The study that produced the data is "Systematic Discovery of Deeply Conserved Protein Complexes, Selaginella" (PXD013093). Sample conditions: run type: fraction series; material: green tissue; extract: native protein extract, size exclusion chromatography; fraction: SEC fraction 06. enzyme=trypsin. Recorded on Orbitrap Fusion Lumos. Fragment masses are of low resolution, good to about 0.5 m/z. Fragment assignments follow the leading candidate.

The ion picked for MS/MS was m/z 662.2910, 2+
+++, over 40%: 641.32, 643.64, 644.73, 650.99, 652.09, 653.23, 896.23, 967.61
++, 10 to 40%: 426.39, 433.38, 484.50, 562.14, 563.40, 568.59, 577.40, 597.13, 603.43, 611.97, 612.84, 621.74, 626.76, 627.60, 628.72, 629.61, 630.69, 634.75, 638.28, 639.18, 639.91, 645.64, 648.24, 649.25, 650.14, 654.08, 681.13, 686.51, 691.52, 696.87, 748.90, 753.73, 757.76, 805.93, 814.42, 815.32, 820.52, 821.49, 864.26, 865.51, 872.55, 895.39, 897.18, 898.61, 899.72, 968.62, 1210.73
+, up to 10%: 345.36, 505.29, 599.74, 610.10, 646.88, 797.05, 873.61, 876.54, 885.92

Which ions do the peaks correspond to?
433.38 -> y3, 562.14 -> y4, 577.40 -> y9^2, 653.23 -> parent-H2O^2, 820.52 -> y6, 821.49 -> y6 M+1, 967.61 -> y7, 968.62 -> y7 M+1

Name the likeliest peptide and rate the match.
* IGSVM(+15.99)EEEEER | 0.99

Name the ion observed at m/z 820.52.
The signal at m/z 820.52 corresponds to y6, namely the last 6 residues (EEEEER), charge 1+.

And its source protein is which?
Uncharacterized protein (SELMODRAFT_181652, D8SPT0), residues 59 to 69; the same sequence is also encoded elsewhere (other genes: 1).

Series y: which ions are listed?
y3, y4, y6, y7 and y9.